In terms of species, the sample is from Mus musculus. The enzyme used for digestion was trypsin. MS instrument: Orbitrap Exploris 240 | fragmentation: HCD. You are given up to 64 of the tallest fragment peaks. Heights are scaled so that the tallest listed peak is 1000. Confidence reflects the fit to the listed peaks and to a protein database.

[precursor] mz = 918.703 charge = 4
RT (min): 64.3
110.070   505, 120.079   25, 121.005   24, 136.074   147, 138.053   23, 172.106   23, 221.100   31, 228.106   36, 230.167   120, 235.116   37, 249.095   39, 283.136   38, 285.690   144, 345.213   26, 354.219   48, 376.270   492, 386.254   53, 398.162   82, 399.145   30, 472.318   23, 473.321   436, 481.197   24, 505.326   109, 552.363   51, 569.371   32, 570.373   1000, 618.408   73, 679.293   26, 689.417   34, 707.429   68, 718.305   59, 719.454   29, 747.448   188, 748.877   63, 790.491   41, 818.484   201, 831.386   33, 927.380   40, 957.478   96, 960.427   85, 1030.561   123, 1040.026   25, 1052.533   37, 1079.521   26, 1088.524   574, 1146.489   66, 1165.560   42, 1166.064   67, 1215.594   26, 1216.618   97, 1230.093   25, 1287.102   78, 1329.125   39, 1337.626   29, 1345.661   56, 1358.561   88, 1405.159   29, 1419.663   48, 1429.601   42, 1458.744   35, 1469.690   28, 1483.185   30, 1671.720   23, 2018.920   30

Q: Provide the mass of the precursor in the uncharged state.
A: Using (m/z − 1.00728) × 4, the mass is 3670.783 Da.

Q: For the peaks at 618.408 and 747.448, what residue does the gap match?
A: That is a gap of 129.040, so it matches glutamate (E) (residue mass 129.043).

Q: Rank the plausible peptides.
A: FK[+229.1629]LEAPDADELPRSDFDPGQDTYQHPPK[+229.1629] [0.99]

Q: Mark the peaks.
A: y1 = 376.27 | y2 = 473.32 | y3 = 570.37 | y3^2 = 285.69 | y4 = 707.43 | y4^2 = 354.22 | y11^2 = 748.88 | b2 = 505.33 | b3 = 618.41 | b4 = 747.45 | b5 = 818.48 | b7 = 1030.56 | b9 = 1216.62 | b10 = 1345.66 | b11 = 1458.74 | b15^2 = 957.48 | b17^2 = 1088.52 | b19^2 = 1165.56 | b21^2 = 1287.10 | b22^2 = 1337.63 | b24^2 = 1483.19 | y3-H2O = 552.36 | y4-H2O = 689.42 | b17-H2O^2 = 1079.52 | a4 = 719.45 | a5 = 790.49 | internal HP = 235.12 | internal PGQ = 283.14 | internal DPGQ = 398.16 | internal PDAD = 399.15 | internal PRSDFD = 718.31 | H immonium = 110.07 | F immonium = 120.08 | Y immonium = 136.07 | intact tag = 230.17 | b19^2 iso1 = 1166.06